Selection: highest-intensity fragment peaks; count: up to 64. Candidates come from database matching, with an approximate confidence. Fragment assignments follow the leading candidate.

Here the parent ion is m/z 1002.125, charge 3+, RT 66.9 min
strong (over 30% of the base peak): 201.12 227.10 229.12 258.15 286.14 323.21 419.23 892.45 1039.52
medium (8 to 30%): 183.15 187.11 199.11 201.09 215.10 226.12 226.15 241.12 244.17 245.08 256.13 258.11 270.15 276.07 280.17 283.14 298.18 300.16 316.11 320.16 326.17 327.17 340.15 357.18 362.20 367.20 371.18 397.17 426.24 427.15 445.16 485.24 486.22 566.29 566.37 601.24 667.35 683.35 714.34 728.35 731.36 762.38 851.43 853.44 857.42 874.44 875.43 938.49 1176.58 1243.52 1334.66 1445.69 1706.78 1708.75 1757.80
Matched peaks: {"int. EA": 201.09, "int. DL-CO": 201.12, "int. PQ": 226.12, "int. DL": 229.12, "int. ED": 245.08, "a2+": 258.15, "b2+": 286.14, "int. AED": 316.11, "int. GVY": 320.16, "b3+": 357.18, "y4+": 362.20, "y5+": 419.23, "int. EAED": 445.16, "b4+": 486.22, "y6+": 566.29, "b5+": 601.24, "y7+": 667.35, "b6+": 714.34, "y9-H2O+": 874.44, "y9-NH3+": 875.43, "y9+": 892.45, "y10+": 1039.52, "y11+": 1176.58, "y13+": 1334.66, "y14-NH3+": 1445.69}
Possible sequences:
  (cam)-VEAEDLGVYYC(cam)WQGTHFPQTFGGGTK - 0.55
  VE(cam)AEDLGVYYC(cam)WQGTHFPQTFGGGTK - 0.10
  VEAE(cam)DLGVYYC(cam)WQGTHFPQTFGGGTK - 0.05
Localization is not certain.
Neutral mass: 3003.353 Da

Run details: Proteins were proteolysed with trypsin. Acquisition details: instrument Q Exactive, fragmentation HCD.